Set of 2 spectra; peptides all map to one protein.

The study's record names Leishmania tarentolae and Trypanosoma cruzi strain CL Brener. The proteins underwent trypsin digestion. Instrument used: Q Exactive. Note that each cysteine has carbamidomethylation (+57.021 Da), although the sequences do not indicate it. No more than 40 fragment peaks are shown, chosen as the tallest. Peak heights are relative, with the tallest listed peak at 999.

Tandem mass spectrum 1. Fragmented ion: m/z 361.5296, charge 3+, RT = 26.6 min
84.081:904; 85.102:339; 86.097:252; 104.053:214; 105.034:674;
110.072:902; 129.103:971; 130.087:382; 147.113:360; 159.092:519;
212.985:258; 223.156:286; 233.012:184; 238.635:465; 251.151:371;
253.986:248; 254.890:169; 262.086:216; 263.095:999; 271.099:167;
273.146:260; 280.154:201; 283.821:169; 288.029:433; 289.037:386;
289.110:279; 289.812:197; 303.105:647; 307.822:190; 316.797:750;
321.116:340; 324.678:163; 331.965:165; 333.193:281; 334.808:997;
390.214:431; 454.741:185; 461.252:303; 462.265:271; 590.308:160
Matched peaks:
  147.113 y1 +K
  333.193 y2 +W
  390.214 y3 +G
  461.252 y4 +A
  251.151 b2 +HL
  129.103 y1-H2O
  130.087 y1-NH3
  238.635 b4-NH3++
  223.156 a2
  84.081 immonium K-NH3
  86.097 immonium L/I
  110.072 immonium H
  159.092 immonium W
Assignment: HLKNEAGWK
How sure: 0.99
Other possibilities: -

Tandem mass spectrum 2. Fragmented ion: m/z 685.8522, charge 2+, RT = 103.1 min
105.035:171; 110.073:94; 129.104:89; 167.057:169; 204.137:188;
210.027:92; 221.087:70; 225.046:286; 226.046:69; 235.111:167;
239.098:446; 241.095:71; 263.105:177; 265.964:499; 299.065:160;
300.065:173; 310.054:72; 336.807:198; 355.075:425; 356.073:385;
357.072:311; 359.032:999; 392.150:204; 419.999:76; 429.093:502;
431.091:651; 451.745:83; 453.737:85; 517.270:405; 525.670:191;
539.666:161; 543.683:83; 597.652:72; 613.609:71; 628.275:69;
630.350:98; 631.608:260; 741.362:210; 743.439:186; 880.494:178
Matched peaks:
  204.137 y2 +GK
  517.270 y5 +PSE
  630.350 y6 +L
  743.439 y7 +L
  880.494 y8 +H
  263.105 b2 +DF
  392.150 b3 +E
  628.275 b5 +VH
  741.362 b6 +L
  129.104 y1-H2O
  235.111 a2
  110.073 immonium H
Assignment: DFEVHLLPSEGK
How sure: 0.99
Other possibilities: -

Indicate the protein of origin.
ATP-dependent DEAD/H RNA helicase (Tc00.1047053508153.1050, Q4E5Z1, Trypanosoma cruzi).